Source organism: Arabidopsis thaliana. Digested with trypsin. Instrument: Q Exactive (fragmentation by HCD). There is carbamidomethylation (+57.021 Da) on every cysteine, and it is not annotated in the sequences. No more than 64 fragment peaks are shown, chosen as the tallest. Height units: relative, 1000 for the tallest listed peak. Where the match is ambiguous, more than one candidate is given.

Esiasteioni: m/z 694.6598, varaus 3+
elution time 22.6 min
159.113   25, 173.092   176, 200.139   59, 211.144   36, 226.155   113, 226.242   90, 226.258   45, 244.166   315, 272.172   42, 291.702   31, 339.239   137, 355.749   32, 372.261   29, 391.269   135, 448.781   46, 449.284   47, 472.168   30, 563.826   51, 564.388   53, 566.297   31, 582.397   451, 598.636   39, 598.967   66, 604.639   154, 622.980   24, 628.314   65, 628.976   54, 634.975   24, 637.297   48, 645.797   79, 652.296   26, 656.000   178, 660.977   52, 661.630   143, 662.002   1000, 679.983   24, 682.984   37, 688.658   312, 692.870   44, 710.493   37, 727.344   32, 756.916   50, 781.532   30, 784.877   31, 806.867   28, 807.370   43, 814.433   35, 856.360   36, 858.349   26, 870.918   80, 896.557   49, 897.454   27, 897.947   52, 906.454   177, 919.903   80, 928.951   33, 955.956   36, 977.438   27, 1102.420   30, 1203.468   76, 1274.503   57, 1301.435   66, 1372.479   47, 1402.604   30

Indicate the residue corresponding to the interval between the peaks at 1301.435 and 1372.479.
Spacing 71.044 -> alanine (A), residue mass 71.037.

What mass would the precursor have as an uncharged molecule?
First m/z − 1.00728, then × 3: 2080.958 Da.

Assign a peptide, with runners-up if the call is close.
1) TADS(ph)DKEETEDAKPLKPK (99%)

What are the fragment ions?
b(2) at 173.092, AK internal at 200.139, PL internal at 211.144, y(2)-18 at 226.155, y(2) at 244.166, y(5)^2 at 291.702, KPL internal at 339.239, y(6)^2 at 355.749, y(3) at 372.261, y(7)^2 at 391.269, y(8)^2 at 448.781, y(8)^2+i at 449.284, b(5)-98 at 472.168, y(10)^2 at 563.826, y(5) at 582.397, y(16)^3 at 637.297, y(17)^3 at 660.977, prec-98^3 at 662.002, prec-18^3 at 688.658, y(12)^2 at 692.870, y(6) at 710.493, y(13)^2 at 756.916, y(7) at 781.532, b(15)-98^2 at 806.867, b(15)-98^2+i at 807.370, y(14)^2 at 814.433, b(8)-98 at 858.349, b(16)-98^2 at 870.918, y(8) at 896.557, y(16)-98^2 at 906.454, b(16)^2 at 919.903, b(11)-98 at 1203.468, b(12)-98 at 1274.503, b(11) at 1301.435, b(12) at 1372.479, b(13)-98 at 1402.604